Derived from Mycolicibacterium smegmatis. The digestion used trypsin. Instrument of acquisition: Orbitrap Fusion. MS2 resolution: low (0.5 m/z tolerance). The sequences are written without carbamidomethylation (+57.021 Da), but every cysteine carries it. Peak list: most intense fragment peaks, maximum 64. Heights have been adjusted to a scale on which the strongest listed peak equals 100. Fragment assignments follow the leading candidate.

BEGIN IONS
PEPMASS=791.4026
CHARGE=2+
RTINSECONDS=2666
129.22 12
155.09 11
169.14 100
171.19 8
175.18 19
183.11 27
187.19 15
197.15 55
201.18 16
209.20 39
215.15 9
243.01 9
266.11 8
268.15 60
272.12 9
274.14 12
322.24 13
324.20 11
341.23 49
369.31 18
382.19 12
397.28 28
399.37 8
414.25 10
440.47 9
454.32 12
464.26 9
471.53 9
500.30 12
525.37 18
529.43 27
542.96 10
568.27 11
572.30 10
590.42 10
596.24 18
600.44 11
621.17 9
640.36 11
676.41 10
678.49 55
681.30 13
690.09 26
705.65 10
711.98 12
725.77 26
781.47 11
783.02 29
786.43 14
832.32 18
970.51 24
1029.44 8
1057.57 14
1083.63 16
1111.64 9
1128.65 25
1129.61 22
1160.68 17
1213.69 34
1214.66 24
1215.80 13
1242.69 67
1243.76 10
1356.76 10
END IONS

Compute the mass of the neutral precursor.
1580.791 Da, where the mass equals 2 times (m/z − 1.00728).

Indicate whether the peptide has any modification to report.
Nope.

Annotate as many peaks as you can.
m/z 341.23: y(3) +HAN
m/z 454.32: y(4) +L
m/z 525.37: y(5) +A
m/z 272.12: b(2) +RD
m/z 600.44: b(6)
m/z 1057.57: b(10)
m/z 1128.65: b(11) +A
m/z 690.09: b(13) 2+ +LH
m/z 187.19: y(2)-NH3
m/z 324.20: y(3)-NH3
m/z 1111.64: b(11)-NH3
m/z 129.22: a(1)
m/z 572.30: a(6)
m/z 1129.61: b(11) M+1

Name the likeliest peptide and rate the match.
RDGTGITLNEALHAN [near certain]

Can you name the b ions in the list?
b2, b6, b10, b11 and b13.

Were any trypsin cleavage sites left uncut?
1, on the C-terminal side of R1.

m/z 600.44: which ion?
m/z 600.44 corresponds to b(6), i.e. the first 6 residues (RDGTGI), charge 1+.

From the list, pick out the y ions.
y3, y4 and y5.